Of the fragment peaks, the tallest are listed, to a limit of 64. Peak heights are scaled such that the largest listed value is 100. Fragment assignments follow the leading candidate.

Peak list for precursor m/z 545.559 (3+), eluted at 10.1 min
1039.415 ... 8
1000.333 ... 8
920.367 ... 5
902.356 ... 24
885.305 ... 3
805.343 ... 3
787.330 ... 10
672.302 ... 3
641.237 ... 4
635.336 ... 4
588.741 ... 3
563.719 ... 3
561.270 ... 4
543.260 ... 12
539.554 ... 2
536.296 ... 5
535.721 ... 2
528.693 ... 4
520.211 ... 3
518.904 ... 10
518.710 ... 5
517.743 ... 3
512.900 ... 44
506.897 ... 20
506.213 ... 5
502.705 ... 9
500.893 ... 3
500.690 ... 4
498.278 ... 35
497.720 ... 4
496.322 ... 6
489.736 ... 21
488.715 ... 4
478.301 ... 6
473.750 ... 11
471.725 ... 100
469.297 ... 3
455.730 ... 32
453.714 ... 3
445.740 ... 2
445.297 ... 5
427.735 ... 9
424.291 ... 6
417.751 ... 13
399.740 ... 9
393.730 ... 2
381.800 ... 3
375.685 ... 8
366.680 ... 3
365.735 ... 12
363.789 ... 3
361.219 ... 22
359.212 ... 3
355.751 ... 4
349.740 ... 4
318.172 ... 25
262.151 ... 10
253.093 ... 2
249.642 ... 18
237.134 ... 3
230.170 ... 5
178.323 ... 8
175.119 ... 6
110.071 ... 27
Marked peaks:
175.12 y1 +R
262.15 y2 +S
361.22 y3 +V
498.28 y4 +H
249.64 y4^2
635.34 y5 +H
318.17 y5^2
375.69 y6^2 +D
497.72 y8^2 +ED
359.21 b1 +(tmt)-E
641.24 b3 +S(ph)D
885.31 b5 +ED
1000.33 b6 +D
366.68 y6-H2O^2
488.72 y8-H2O^2
543.26 b3-H3PO4
672.30 b4-H3PO4
787.33 b5-H3PO4
902.36 b6-H3PO4
1039.42 b7-H3PO4
520.21 b7-H3PO4^2
588.74 b8-H3PO4^2
512.90 precursor-H3PO4^3
539.55 precursor-H2O^3
237.13 HV internal
253.09 DH internal
110.07 imm(H)
230.17 whole tag
Best match: (tmt)-ES(ph)DEDDHHVSR
ID confidence: 99%
Calculated monoisotopic mass: 1633.6572 Da; Bonds covered: 8 of 10; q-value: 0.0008; Precursor neutral mass: 1633.655 Da; Peptide ends: one end was not made by the enzyme; Residues whose order the peaks leave open: S2-D3, E4-D5

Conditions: Derived from Mus musculus. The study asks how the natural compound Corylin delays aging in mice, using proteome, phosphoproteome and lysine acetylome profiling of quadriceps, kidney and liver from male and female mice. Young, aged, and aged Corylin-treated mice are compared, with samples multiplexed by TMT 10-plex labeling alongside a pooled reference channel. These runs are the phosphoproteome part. Sample conditions: strain: C57BL/6J; material: quadriceps muscle; extract: TiO2 phosphopeptide enrichment (acetyl-lysine flow-through); sex: female; mixed groups: young, aged, aged + Corylin, pooled reference. The protein sample was treated with trypsin for digestion. Spectra from Orbitrap Fusion Lumos.